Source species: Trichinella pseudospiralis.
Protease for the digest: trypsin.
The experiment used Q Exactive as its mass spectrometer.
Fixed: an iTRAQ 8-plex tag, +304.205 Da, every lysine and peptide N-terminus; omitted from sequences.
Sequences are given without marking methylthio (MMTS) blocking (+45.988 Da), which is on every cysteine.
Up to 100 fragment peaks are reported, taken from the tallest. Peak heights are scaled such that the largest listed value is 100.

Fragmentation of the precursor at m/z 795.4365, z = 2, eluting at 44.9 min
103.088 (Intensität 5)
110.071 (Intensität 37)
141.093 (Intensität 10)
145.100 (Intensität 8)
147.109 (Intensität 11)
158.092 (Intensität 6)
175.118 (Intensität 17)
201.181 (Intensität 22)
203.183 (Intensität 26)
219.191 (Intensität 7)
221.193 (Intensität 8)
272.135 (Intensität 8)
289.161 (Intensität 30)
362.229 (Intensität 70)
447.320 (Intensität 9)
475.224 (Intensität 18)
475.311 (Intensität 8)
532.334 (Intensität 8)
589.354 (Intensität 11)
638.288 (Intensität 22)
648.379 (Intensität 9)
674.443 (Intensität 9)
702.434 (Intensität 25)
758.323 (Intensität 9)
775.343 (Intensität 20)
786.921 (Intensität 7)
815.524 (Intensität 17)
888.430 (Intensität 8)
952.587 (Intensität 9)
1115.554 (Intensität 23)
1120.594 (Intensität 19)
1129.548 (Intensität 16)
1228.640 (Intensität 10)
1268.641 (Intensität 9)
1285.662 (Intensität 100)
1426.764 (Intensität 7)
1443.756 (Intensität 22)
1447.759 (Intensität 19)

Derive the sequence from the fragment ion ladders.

Precursor m/z 795.4365, charge 2+, neutral mass 1588.858 Da.

y ions read from the C-terminal end; the starting point is water plus a proton (19.018):
y1 175.118: +156.100 = R
y2 289.161: +114.043 = N
y 475.224: +186.063 = a gap, perhaps W, or A + D, or E + G
y 638.288: +163.064 = Y
y 775.343: +137.055 = H
y 888.430: +113.087 = L/I
y 1115.554: +227.124 = a gap, perhaps A + R, or L/I + N, or Q + V
y 1228.640: +113.086 = L/I
Remainder from the last y ion to MH+: 361.23 = G with the terminal +304.21

The b-ion series, read from the N-terminus, with a start of 1.007 (one proton):
b1 362.229: +361.222 = G with the terminal +304.21
b2 475.311: +113.082 = L/I
b3 532.334: +57.023 = G
b4 589.354: +57.020 = G
b5 702.434: +113.080 = L/I
b6 815.524: +113.090 = L/I
b7 952.587: +137.063 = H

From these steps alone: GLGGLLHY{186.063}NR. I and L are not distinguished.

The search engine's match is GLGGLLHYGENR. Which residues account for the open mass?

186.063 Da is GE, whose residues add up to 186.064.
Peptide mass: 1588.863 Da (calculated).

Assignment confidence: confident
Peak identities:
110.071,imm(H)
158.092,y1-17
175.118,y1
272.135,y2-17
289.161,y2
362.229,b1
447.320,a2
475.224,y4
475.311,b2
532.334,b3
589.354,b4
638.288,y5
674.443,a5
702.434,b5
758.323,y6-17
775.343,y6
786.921,precursor-17^2
815.524,b6
888.430,y7
952.587,b7
1115.554,y10
1228.640,y11